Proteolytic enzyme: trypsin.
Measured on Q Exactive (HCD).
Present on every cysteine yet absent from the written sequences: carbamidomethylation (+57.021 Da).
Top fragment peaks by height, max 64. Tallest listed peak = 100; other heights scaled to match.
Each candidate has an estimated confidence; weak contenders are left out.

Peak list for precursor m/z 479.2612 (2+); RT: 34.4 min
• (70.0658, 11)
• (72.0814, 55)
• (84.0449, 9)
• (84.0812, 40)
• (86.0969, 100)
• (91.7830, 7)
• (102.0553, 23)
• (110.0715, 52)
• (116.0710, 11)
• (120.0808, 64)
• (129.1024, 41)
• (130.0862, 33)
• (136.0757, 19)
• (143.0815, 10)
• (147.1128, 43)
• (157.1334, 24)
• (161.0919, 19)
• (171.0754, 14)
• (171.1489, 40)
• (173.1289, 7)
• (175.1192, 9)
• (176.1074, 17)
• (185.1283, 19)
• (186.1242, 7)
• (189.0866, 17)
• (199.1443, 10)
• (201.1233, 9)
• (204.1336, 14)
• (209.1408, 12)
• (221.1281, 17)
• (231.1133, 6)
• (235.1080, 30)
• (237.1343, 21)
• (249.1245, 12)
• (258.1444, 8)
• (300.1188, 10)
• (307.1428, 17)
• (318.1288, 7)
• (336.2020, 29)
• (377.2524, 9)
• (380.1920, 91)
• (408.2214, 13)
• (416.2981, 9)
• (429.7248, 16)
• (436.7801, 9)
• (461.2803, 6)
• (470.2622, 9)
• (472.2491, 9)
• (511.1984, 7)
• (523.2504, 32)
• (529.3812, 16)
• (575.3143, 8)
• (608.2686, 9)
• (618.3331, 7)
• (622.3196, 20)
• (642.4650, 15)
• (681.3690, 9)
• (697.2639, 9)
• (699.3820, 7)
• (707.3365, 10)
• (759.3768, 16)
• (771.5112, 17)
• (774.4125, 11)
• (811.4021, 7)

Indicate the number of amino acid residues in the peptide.
Number of residues: 9.

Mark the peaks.
147.1128 is y1; 204.1336 is y2; 408.2214 is y4; 523.2504 is y5; 622.3196 is y6; 759.3768 is y7; 380.1920 is y7++; 429.7248 is y8++; 199.1443 is b2; 336.2020 is b3; 811.4021 is b8; 129.1024 is y1-H2O; 130.0862 is y1-NH3; 186.1242 is y2-H2O; 171.1489 is a2; 470.2622 is precursor-H2O++; 209.1408 is internal-VH-CO; 237.1343 is internal-VH; 72.0814 is Imm-V; 84.0812 is Imm-K-NH3; 110.0715 is Imm-H; 120.0808 is Imm-F

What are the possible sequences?
- VVHVN[Deamidated]GFGK (confidence 99%)

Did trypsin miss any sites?
No.

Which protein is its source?
Dihydrolipoyl dehydrogenase, mitochondrial (Dld, O08749), residues 147 to 155.

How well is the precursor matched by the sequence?
From the calculated m/z, 479.2613, an error of -0.1 ppm follows.